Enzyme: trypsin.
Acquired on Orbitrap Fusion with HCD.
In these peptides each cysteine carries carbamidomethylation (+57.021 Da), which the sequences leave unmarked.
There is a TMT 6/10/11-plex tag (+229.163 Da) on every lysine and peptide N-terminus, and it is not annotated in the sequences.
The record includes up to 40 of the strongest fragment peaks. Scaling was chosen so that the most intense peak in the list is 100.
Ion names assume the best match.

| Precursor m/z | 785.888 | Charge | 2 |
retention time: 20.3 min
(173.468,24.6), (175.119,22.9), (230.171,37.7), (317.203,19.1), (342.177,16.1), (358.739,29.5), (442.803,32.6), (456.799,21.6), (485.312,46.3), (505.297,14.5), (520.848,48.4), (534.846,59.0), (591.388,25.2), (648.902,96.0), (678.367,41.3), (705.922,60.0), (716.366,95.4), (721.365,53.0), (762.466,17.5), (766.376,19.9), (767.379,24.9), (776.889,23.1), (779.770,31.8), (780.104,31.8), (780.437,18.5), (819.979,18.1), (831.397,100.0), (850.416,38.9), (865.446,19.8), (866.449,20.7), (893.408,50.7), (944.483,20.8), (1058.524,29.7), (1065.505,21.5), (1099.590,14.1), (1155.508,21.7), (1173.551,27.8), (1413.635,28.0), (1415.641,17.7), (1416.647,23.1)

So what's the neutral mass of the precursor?
With 1.00728 as the proton mass, (m/z − 1.00728) × 2 = 1569.761 Da.

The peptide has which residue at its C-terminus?
Arginine, symbol R.

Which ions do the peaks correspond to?
175.119 -> y1 +R, 721.365 -> y6, 893.408 -> y8 +GD, 1155.508 -> y10 +FD, 317.203 -> b1 +S, 678.367 -> b4 +VFD, 850.416 -> b6 +GD, 1065.505 -> b8 +TN, 342.177 -> y3-NH3, 776.889 -> precursor-H2O²⁺, 230.171 -> tag ion

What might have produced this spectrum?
{"SVFDGDTNFPSR": "high"}
Likely interfering peptide: KEPVGVIDNIDGSSPNVR [z=3] - 716.366 -> y7, 831.397 -> y8, 944.483 -> y9, 1058.524 -> y10, 1173.551 -> y11